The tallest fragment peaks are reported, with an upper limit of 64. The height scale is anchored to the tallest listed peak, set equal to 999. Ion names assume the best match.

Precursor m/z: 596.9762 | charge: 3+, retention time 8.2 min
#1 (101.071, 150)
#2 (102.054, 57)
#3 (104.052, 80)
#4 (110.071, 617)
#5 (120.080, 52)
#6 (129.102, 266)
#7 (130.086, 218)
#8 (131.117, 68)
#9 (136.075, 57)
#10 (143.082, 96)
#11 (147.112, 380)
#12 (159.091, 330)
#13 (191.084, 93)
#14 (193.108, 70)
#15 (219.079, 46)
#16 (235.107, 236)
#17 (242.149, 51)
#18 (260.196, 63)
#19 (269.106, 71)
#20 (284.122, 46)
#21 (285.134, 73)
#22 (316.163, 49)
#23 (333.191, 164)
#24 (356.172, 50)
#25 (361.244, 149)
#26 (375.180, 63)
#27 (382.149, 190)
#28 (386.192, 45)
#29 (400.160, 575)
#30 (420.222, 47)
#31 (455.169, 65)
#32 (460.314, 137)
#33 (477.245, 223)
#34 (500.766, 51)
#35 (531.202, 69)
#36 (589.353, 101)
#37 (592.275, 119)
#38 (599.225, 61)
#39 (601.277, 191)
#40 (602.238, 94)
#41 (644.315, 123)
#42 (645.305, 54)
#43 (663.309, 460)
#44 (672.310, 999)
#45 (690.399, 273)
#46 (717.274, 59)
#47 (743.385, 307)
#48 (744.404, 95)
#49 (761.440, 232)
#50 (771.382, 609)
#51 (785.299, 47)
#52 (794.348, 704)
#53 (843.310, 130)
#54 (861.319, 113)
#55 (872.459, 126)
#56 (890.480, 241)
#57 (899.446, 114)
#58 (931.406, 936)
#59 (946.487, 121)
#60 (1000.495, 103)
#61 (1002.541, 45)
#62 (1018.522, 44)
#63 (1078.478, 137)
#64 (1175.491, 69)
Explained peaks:
ion	m/z
y1 +K	147.112
y2 +L	260.196
y3 +T	361.244
y4 +V	460.314
y5 +E	589.353
y6 +T	690.399
y7 +A	761.440
y8 +E	890.480
y9 +Q	1018.522
b2 +MS	219.079
b3 +R	375.180
b5 +PE	601.277
b6 +A	672.310
b7 +V	771.382
b7^2+	386.192
b8 +Q	899.446
y1-H2O	129.102
y1-NH3	130.086
y7-NH3	744.404
y8-H2O	872.459
y9-H2O^2+	500.766
b11-NH3^2+	592.275
a2	191.084
a6	644.315
a7	743.385
immonium Q	101.071
immonium E	102.054
immonium M	104.052
Putative peptide: MSRPEAVQEATEVTLK
How sure: 0.99
Precursor error: -1.1 ppm; Share of listed intensity explained: 46%
Likely co-fragmented peptide: DFHMADGSWK, 2+, precursor 597.25. Ions: y2 333.191, b3 400.160, y3 420.222, y4 477.245, b4 531.202, b5 602.238, y6 663.309, y7 794.348, b8 861.319, y8 931.406, y9 1078.478

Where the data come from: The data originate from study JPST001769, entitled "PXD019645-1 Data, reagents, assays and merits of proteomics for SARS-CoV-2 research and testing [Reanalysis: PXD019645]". The proteins were cleaved with trypsin. The experiment used Orbitrap Fusion Lumos as its mass spectrometer.